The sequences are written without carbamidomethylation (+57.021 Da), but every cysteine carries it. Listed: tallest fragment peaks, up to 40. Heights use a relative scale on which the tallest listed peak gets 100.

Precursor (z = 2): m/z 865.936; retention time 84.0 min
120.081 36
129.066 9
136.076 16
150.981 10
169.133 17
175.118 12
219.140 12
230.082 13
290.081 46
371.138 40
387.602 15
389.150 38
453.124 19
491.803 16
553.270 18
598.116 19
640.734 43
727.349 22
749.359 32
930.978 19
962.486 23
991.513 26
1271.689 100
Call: ECVAPVLNVLTECAR
Confidence: 90%
Matched intensity: 49% | Bonds covered: 6 of 14 | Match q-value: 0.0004 | Protein match: Chaperone Ric-8A (Ric8a, Q3TIR3) | Protein positions: 328-342 | Taxon: Mus musculus | Observed mass: 1729.857 Da | Order not fixed by the main ion series: E1-C2, P5-L7, N8-V9, L10-A14
Peak assignments:
y1 +R 175.118
y6 749.359
y8 +NV 962.486
y11 +PVL 1271.689
b2 +EC 290.081
b3 +V 389.150
b3-H2O 371.138

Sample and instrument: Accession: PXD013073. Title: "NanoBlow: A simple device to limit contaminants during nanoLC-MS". Organism(s): Mus musculus. Recorded for this sample: material: brain tryptic digest; dose: 100 ng peptide injected. The protease here was trypsin. Instrument: Q Exactive, HCD.